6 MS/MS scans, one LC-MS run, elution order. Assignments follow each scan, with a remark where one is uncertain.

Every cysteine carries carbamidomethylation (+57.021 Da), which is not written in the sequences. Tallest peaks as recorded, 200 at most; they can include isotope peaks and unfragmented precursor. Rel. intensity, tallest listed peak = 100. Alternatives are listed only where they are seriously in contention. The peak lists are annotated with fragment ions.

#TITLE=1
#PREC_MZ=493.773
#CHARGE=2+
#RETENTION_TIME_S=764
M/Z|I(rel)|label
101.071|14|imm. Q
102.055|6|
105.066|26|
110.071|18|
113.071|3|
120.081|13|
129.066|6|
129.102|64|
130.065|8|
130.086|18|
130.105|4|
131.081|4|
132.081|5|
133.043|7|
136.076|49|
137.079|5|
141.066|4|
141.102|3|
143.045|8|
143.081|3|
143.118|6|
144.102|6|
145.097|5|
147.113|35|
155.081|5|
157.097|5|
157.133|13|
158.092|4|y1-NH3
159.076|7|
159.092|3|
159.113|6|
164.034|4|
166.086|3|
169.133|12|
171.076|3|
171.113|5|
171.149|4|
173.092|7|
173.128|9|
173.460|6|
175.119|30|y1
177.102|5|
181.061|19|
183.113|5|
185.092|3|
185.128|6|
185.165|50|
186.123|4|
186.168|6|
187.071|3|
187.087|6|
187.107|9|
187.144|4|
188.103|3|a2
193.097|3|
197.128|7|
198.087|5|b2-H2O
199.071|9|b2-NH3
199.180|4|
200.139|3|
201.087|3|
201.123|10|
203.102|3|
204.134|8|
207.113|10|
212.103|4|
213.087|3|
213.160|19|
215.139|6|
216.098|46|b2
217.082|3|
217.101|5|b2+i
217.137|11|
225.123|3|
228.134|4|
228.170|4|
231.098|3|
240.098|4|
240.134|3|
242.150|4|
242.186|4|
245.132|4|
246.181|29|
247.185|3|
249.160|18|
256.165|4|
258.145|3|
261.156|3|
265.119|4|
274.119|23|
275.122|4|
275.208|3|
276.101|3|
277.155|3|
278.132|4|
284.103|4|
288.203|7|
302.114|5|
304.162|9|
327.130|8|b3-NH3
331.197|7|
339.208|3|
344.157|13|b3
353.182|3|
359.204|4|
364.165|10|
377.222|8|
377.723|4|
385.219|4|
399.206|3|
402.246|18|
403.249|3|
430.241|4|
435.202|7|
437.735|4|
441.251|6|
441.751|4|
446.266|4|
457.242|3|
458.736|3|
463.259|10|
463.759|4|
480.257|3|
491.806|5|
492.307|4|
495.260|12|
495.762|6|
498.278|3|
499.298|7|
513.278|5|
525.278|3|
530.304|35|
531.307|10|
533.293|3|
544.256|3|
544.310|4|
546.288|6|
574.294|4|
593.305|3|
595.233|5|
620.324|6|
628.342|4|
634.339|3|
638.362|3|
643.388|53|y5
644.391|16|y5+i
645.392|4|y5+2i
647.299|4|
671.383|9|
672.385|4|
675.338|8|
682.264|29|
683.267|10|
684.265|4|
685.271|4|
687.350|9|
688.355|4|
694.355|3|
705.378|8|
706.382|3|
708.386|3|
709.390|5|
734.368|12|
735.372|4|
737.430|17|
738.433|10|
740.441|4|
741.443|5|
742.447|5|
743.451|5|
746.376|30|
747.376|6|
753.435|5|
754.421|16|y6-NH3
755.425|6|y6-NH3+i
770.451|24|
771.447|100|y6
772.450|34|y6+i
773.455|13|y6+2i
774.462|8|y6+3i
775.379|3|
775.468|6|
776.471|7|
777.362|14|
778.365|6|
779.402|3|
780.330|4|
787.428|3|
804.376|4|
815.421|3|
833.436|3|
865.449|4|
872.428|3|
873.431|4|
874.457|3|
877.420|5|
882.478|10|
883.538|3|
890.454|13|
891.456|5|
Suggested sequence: TNQVIQQR (40%)

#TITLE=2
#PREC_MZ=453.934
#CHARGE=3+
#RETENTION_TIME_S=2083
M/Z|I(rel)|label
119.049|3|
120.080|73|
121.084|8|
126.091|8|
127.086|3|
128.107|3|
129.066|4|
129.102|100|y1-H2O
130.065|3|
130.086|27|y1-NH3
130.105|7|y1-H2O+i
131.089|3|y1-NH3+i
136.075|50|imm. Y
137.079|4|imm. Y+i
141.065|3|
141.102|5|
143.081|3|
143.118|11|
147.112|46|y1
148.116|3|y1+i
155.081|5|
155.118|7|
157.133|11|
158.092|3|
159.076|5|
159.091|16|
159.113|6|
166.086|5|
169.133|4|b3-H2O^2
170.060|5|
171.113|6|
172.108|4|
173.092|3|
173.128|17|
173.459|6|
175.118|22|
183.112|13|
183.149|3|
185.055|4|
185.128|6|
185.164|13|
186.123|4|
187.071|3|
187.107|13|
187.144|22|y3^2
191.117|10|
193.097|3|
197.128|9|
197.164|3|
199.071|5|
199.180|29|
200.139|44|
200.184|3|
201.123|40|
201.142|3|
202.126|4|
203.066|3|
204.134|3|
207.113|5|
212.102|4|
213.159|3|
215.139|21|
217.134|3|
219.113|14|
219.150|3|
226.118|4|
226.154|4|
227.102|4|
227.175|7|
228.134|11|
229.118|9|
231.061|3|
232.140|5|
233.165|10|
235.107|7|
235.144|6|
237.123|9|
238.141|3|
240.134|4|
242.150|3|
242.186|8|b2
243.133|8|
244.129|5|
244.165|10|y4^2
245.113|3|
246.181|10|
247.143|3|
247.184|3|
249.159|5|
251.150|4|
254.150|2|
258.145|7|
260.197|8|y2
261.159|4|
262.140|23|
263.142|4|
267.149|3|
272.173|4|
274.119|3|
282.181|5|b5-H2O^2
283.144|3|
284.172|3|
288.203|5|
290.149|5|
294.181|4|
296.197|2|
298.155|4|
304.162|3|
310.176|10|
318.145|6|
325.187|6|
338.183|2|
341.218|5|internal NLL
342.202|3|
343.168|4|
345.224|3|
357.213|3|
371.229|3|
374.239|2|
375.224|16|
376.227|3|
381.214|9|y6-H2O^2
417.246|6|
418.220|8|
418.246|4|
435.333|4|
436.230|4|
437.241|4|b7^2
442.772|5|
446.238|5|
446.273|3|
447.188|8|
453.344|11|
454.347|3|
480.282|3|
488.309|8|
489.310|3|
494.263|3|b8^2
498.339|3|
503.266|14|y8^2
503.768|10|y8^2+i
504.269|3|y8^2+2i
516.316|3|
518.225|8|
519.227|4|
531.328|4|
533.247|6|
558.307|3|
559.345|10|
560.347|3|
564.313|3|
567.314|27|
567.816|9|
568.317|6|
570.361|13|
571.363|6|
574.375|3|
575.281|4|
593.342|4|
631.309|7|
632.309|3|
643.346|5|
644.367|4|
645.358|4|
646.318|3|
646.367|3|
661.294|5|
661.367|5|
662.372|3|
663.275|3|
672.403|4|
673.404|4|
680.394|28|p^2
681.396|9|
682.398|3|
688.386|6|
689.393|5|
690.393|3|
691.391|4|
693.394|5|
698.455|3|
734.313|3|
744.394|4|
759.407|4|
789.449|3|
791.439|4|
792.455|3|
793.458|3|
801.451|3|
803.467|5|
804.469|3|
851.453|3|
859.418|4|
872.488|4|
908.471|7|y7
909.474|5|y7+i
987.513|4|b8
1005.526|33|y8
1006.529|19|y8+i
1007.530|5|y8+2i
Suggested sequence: KLLPEEYNLLK (90%)
Modifications: none; Cleavages seen: 7 of 10

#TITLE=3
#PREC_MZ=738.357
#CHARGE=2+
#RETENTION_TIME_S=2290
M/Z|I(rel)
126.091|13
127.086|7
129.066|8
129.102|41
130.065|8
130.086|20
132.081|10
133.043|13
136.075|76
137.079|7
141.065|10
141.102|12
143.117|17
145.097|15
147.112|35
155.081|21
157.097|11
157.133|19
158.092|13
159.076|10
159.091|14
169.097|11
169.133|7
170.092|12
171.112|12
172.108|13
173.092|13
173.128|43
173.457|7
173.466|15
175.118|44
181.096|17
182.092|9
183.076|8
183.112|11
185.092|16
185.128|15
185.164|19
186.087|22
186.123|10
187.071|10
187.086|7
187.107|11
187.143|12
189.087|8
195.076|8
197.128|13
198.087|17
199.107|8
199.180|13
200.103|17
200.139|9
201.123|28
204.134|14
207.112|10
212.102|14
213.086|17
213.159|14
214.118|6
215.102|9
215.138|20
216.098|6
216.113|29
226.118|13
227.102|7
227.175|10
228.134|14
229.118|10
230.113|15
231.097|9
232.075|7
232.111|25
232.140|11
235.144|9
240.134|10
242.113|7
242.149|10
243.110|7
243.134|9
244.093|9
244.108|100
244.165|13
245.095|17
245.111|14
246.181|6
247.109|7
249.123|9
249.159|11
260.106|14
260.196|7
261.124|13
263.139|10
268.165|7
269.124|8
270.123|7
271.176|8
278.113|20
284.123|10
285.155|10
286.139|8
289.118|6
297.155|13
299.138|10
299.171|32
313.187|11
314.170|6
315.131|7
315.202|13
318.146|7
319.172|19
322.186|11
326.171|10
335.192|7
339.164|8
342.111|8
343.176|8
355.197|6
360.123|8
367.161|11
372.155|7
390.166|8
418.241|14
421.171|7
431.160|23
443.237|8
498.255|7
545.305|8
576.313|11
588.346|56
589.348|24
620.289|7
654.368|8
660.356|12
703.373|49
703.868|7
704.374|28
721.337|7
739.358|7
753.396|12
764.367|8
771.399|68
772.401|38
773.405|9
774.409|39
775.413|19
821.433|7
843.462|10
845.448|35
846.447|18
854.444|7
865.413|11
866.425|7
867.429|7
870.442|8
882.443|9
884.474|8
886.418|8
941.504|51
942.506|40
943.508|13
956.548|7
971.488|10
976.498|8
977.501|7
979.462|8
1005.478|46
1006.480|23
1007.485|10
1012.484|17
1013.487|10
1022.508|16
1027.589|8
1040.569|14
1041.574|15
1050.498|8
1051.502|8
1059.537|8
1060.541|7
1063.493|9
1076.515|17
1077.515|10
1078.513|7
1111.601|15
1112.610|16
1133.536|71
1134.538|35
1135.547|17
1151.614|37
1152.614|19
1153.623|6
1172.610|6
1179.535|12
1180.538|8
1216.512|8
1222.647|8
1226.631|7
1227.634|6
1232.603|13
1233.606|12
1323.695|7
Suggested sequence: none found

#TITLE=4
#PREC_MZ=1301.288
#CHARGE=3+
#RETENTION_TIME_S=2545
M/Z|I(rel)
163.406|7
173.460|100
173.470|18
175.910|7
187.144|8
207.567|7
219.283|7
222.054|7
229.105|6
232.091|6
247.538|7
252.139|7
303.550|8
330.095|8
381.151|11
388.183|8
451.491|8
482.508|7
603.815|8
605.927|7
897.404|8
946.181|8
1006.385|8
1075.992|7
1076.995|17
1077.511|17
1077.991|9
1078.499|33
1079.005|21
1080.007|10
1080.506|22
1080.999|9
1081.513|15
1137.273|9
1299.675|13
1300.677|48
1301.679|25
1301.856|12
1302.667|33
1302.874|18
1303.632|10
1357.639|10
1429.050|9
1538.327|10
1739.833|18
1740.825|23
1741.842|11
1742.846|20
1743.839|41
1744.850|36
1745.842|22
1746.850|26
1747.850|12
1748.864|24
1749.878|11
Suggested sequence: not identified

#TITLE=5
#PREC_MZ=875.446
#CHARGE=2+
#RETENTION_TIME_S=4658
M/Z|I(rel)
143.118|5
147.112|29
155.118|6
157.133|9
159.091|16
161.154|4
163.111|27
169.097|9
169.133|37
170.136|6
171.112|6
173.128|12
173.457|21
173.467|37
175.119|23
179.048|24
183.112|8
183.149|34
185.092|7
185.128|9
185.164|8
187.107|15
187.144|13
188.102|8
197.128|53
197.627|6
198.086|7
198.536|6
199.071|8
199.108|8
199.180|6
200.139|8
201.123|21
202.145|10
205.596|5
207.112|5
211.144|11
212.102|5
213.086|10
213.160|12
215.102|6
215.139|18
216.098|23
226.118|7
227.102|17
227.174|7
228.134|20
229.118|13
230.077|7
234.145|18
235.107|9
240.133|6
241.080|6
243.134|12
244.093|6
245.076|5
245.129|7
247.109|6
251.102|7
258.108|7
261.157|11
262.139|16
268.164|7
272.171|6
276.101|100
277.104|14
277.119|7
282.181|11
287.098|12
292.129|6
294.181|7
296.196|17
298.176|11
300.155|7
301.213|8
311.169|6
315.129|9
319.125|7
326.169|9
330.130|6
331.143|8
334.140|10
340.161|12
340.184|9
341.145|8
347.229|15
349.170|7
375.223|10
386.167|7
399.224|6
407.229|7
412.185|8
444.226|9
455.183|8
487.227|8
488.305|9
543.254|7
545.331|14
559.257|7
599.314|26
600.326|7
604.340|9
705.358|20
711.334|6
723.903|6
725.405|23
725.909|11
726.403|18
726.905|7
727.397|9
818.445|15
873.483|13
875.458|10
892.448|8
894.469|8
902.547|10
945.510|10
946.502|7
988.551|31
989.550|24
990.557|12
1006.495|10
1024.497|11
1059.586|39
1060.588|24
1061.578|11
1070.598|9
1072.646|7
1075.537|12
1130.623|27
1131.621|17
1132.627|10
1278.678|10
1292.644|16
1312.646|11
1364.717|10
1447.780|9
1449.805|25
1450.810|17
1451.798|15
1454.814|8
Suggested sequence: none found

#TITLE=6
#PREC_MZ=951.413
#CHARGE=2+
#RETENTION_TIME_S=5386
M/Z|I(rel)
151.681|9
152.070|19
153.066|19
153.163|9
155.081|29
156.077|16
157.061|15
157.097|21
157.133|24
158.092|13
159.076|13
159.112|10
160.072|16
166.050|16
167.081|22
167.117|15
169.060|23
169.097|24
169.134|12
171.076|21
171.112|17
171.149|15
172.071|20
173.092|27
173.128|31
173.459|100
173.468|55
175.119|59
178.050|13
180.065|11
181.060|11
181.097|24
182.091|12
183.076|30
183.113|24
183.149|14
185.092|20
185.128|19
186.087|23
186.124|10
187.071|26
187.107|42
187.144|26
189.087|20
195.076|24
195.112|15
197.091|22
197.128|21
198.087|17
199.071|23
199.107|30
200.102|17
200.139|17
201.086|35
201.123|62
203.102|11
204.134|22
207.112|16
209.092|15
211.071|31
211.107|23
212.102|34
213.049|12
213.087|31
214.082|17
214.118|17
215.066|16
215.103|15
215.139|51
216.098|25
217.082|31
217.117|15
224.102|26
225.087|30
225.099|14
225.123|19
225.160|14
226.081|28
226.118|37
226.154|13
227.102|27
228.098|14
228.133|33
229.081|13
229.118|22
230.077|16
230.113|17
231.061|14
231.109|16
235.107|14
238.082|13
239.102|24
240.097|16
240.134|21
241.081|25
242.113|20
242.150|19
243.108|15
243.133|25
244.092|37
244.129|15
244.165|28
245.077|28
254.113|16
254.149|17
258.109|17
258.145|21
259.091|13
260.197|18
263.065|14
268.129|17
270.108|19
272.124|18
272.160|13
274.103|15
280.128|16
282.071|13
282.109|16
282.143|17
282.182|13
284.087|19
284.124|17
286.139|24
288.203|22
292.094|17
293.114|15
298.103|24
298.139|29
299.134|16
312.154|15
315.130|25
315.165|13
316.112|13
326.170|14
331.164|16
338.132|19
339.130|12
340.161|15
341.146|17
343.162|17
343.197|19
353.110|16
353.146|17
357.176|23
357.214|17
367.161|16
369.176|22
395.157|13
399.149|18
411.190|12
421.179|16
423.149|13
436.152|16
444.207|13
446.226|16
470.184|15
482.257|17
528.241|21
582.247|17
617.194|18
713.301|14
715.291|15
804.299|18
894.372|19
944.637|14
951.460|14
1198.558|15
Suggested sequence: none found

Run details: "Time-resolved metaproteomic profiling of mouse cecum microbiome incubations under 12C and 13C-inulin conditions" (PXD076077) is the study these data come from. Mouse cecal microbial communities were incubated anaerobically in diluted medium with inulin, either unlabeled or uniformly 13C-labeled, to trace substrate assimilation into proteins by proteomic stable isotope probing. Samples were taken over a 24-hour time course (0–24 h) with biological replicates and analysed by label-free metaproteomics. Cecal microbial cells incubated anaerobically at 37 °C in 10-fold diluted Gifu medium with 4 g/l inulin or U-13C-inulin; proteins trypsin-digested; label-free DDA LC-MS/MS on Orbitrap Fusion. Digest: trypsin. The mass spectrometer used was Orbitrap Fusion, with HCD as the fragmentation method.